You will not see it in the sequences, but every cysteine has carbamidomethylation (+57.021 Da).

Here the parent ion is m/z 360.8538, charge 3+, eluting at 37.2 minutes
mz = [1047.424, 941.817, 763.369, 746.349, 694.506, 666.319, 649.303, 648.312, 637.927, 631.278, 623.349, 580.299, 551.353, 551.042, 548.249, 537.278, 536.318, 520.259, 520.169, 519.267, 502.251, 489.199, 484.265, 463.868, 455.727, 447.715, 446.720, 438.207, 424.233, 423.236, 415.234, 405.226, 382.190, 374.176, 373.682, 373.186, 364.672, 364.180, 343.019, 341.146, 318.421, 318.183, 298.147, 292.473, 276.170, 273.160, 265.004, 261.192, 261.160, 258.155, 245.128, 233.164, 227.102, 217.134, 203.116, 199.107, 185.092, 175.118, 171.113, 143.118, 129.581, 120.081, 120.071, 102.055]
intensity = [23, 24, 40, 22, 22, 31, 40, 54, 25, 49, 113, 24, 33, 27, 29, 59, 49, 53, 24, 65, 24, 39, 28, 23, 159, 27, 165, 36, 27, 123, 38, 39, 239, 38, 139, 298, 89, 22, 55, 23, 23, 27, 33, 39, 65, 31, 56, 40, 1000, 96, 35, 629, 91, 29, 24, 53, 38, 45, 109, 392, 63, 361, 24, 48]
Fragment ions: 175.118 [y1], 276.170 [y2], 423.236 [y3], 537.278 [y4], 666.319 [y5], 763.369 [y6], 382.190 [y6²⁺], 455.727 [y7²⁺], 171.113 [b2], 318.183 [b3], 415.234 [b4], 258.155 [y2-H2O], 129.581 [y2-H2O²⁺], 405.226 [y3-H2O], 203.116 [y3-H2O²⁺], 519.267 [y4-H2O], 520.259 [y4-NH3], 648.312 [y5-H2O], 649.303 [y5-NH3], 746.349 [y6-NH3], 373.186 [y6-H2O²⁺], 373.682 [y6-NH3²⁺], 446.720 [y7-H2O²⁺], 143.118 [a2], 199.107 [internal PE-CO], 217.134 [internal FP-CO], 227.102 [internal PE], 233.164 [internal LF-CO], 245.128 [internal FP], 261.160 [internal LF], 341.146 [internal PEN], 102.055 [imm(E)], 120.081 [imm(F)]
Possible identities:
* GLFPENFTR, 0.99
Chemical formula: C50H73N13O14
Theoretical neutral mass: 1079.5400 Da
Precursor error: -0.4 ppm
Bond coverage: 7 of 8
Observed mass: 1079.540 Da
Order not shown by the fragments: G1-L2

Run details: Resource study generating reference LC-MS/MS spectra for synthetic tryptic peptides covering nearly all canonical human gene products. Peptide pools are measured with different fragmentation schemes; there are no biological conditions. Recorded for this sample: run type: standard. Fragmentation type: HCD. The sample consists of synthetic peptides.